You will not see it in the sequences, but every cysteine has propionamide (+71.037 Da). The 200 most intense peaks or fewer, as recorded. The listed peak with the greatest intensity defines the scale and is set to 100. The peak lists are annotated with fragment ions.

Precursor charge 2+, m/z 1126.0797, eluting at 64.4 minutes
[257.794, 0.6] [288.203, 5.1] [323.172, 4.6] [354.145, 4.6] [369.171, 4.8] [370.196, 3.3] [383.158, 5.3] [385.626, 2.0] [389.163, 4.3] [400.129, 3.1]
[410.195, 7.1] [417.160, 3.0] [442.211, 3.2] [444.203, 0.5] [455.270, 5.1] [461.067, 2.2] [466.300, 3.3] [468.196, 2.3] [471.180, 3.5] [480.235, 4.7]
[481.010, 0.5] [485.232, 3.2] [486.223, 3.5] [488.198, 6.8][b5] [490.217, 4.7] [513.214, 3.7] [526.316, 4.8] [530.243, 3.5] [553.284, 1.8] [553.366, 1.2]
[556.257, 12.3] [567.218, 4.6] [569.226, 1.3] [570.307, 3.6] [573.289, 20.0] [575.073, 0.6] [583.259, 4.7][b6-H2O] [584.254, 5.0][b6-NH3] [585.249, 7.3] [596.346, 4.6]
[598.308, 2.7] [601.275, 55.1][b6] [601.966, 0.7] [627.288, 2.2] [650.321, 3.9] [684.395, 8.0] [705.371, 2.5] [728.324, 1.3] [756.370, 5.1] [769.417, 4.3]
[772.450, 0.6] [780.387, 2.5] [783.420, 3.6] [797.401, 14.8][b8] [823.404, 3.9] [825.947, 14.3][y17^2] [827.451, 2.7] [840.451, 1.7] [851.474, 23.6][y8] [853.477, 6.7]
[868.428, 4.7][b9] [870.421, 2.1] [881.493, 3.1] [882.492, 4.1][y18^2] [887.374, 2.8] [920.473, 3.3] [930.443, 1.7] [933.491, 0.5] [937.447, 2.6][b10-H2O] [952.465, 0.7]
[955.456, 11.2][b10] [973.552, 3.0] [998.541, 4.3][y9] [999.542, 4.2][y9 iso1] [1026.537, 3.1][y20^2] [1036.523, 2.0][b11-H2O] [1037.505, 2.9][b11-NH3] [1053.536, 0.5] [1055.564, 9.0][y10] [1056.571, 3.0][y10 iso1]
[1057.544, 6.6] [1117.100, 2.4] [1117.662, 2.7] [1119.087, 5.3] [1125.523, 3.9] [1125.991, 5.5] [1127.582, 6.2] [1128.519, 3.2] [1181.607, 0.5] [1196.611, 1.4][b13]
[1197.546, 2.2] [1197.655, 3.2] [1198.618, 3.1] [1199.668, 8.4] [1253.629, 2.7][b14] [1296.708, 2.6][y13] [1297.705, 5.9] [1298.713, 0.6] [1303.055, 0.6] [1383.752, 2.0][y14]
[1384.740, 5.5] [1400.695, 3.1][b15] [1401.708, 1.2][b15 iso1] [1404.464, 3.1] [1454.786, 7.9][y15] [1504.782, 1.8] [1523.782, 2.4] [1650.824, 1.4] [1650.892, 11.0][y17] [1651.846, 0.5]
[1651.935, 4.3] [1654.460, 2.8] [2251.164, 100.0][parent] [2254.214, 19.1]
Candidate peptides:
  AAGCNIPVASVAAGFPAGQTHLK (probable, 90%)
Backbone bonds with an ion: 9 of 22 | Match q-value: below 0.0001 | Species: Homo sapiens | Precursor neutral mass: 2250.145 Da | Order taken from the database: A1-G3, C4-N5, P7-V8, V11-A13, P16-K23

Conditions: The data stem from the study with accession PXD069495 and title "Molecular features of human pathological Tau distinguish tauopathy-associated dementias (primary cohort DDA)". Sample origin: Homo sapiens. Sample conditions: material: cerebral cortex; clinical group: Alzheimer disease; extract: sarkosyl-insoluble fraction. Digestion was done with trypsin. The spectra were recorded on timsTOF Pro.